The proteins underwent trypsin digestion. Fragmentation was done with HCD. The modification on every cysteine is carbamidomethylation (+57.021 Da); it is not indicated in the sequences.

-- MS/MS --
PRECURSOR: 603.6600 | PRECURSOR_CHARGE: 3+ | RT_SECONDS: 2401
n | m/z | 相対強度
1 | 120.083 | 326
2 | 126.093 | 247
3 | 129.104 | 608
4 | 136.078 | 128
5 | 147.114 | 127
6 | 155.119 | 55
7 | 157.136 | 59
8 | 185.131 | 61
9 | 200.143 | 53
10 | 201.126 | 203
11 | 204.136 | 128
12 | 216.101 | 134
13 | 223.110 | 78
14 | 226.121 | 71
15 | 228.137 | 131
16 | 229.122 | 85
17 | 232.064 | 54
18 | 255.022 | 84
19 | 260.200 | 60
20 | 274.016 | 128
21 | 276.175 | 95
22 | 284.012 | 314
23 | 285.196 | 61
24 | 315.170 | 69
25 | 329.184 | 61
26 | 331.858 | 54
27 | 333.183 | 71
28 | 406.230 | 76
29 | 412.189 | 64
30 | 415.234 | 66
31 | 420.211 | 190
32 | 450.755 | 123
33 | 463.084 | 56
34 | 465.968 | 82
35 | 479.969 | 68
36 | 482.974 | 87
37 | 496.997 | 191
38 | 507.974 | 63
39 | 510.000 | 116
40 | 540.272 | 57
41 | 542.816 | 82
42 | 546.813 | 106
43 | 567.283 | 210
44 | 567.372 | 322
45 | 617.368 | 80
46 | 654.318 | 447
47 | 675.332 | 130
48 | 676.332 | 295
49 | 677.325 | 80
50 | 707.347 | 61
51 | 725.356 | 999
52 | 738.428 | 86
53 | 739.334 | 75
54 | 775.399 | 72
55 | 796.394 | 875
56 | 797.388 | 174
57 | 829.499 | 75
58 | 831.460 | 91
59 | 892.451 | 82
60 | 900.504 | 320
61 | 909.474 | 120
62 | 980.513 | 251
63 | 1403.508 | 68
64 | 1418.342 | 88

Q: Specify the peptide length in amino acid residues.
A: Length: 17 residues.

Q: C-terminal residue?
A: K (lysine).

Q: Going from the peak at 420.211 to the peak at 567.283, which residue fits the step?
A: Delta = 147.072; match: phenylalanine (F) (residue mass 147.068).

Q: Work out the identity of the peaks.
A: 147.114 [y1]; 204.136 [y2]; 333.183 [y3]; 420.211 [y4]; 567.283 [y5]; 654.318 [y6]; 725.356 [y7]; 796.394 [y8]; 909.474 [y9]; 980.513 [y10]; 415.234 [b7^2]; 900.504 [b8]; 450.755 [b8^2]; 542.816 [b10^2]; 129.104 [y1-H2O]; 315.170 [y3-H2O]; 707.347 [y7-H2O]; 892.451 [y9-NH3]; 406.230 [b7-H2O^2]; 157.136 [internal AL-CO]; 185.131 [internal AL]; 200.143 [internal KA]; 216.101 [internal QS]; 226.121 [internal PQ]; 120.083 [Imm-F]

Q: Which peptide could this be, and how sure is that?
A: (ac)-FKAPQSKALAASFSEGK
Estimated confidence: fairly confident
Competing matches: FKAPQSK(ac)ALAASFSEGK - doubtful
The doubt is over which residue is modified.

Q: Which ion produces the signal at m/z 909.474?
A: m/z: 909.474 | Ion: y9 | Description: the last 9 residues (LAASFSEGK), charge 1+

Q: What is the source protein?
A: Zinc finger CW-type PWWP domain protein 1 (ZCWPW1, Q9H0M4), residues 547 to 563.